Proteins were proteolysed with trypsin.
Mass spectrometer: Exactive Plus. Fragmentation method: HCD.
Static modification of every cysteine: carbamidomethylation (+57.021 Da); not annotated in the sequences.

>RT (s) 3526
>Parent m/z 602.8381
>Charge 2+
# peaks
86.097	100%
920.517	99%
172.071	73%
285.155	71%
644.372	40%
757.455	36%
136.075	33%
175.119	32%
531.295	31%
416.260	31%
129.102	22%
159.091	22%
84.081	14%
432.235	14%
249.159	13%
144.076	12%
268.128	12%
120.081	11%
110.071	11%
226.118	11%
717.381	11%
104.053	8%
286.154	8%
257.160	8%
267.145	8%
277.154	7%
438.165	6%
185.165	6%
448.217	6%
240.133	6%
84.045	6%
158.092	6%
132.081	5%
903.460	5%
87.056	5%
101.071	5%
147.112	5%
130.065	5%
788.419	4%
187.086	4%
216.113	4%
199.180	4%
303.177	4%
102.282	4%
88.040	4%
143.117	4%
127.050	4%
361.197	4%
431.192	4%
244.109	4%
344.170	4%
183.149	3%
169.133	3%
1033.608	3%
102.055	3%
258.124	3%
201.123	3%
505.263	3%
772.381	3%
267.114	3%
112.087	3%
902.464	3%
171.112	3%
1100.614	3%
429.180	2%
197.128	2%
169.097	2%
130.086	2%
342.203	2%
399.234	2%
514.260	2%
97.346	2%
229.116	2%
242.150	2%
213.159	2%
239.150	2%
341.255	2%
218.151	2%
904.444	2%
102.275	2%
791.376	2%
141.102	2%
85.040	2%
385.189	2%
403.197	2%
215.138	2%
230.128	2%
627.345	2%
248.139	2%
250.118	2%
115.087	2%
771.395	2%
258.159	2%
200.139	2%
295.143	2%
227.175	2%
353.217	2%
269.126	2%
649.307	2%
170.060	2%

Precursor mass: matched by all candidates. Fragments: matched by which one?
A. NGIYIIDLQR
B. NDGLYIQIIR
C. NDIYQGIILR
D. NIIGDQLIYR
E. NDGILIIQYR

A, sequence NGIYIIDLQR.

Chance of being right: 0.99
Explained peaks: 175.12 [y1], 303.18 [y2], 416.26 [y3], 644.37 [y5], 757.46 [y6], 920.52 [y7], 1033.61 [y8], 172.07 [b2], 285.16 [b3], 448.22 [b4], 158.09 [y1-17], 286.15 [y2-17], 399.23 [y3-17], 514.26 [y4-17], 627.35 [y5-17], 267.15 [b3-18], 268.13 [b3-17], 431.19 [b4-17], 771.40 [b7-18], 772.38 [b7-17], 87.06 [a1], 144.08 [a2], 257.16 [a3], 143.12 [internal GI-28], 171.11 [internal GI], 199.18 [internal II-28], 201.12 [internal ID-28], 227.18 [internal II], 229.12 [internal ID], 242.15 [internal LQ], 249.16 [internal IY-28], 277.15 [internal IY], 342.20 [internal IID], 505.26 [internal YIID], 84.05 [imm(Q-17)], 86.10 [imm(L/I)], 88.04 [imm(D)], 101.07 [imm(Q)], 112.09 [imm(R-17)], 136.08 [imm(Y)]